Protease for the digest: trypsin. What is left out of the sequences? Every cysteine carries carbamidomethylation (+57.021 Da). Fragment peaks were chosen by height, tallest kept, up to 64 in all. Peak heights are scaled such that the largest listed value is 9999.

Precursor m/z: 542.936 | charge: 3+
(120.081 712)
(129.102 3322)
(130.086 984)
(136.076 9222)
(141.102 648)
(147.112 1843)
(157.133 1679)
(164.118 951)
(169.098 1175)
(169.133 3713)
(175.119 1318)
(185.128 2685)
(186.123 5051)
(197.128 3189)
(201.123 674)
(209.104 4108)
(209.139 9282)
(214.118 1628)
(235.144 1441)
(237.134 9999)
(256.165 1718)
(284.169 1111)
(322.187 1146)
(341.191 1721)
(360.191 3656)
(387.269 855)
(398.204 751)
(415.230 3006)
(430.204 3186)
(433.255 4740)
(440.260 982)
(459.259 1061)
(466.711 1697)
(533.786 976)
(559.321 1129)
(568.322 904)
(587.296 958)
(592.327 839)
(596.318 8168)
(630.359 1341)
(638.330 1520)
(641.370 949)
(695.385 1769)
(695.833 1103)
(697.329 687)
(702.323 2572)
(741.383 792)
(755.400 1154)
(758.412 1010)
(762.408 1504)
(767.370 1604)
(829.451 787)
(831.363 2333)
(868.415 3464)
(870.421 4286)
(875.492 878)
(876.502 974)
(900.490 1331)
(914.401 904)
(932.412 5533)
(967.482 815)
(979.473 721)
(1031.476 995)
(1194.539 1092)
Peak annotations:
b2: 237.13
a2: 209.14
immonium Y: 136.08
b5: 596.32
y8: 932.41
b4: 433.26
int. VP-CO: 169.13
int. PVY: 360.19
y8-CH4SO: 868.42
y1-H2O: 129.10
int. VP: 197.13
y6: 702.32
y7: 831.36
y1: 147.11
b6: 695.39
y3: 341.19
y8^2+: 466.71
y7-CH4SO: 767.37
y2: 284.17
y12^2+: 695.83
y10: 1194.54
int. VPVY: 459.26
y9: 1031.48
y1-NH3: 130.09
y4: 440.26
y5: 587.30
a5: 568.32
y8-H2O: 914.40
y9-CH4SO: 967.48
int. VT: 201.12
Likeliest peptide: HVPVYVTEDM[Oxidation]VGHK, 99%
Mods: oxidation on M10; Elemental formula: C72H111N19O22S; Share of listed intensity explained: 63%; Precursor neutral mass: 1625.786 Da